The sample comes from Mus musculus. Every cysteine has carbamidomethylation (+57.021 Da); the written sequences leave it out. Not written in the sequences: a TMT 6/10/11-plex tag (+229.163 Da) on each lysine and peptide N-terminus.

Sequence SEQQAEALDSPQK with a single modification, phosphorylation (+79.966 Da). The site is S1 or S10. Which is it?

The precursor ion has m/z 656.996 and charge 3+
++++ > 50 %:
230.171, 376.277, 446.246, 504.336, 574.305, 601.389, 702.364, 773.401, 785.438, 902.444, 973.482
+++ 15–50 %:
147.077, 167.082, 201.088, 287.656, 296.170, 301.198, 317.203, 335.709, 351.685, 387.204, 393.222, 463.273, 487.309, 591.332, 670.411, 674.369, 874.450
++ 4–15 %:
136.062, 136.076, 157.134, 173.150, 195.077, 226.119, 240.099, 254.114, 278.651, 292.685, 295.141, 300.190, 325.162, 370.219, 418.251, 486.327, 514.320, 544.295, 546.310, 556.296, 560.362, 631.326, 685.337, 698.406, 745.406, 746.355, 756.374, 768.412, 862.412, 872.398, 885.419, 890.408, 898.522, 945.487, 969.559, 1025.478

Checked against b3 at 574.305, b4 at 702.364 and b6 at 902.444: S10 fits, no fit for S1. SEQQAEALDS[+79.9663]PQK, with S10 as the site.

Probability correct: 99%
Interpreted peaks:
ion	m/z
y1	376.277
b4	702.364
b3	574.305
b6	902.444
y5-H3PO4	785.438
intact tag	230.171
y2	504.336
b5	773.401
y3	601.389
b2	446.246
b7	973.482
y2-NH3	487.309
y3++	301.198
y4-H3PO4++	335.709
a4	674.369
y4-H3PO4	670.411
internal AE	201.088
a6	874.450
y5-H3PO4++	393.222
b1	317.203
a5	745.406
y7-H3PO4	969.559
a3	546.310
a7	945.487
y6-H3PO4	898.522
y3-NH3++	292.685
a2	418.251
internal PQ	226.119
b5-NH3	756.374
b6-NH3	885.419
b3-H2O	556.296
y2-H2O	486.327
b4-NH3	685.337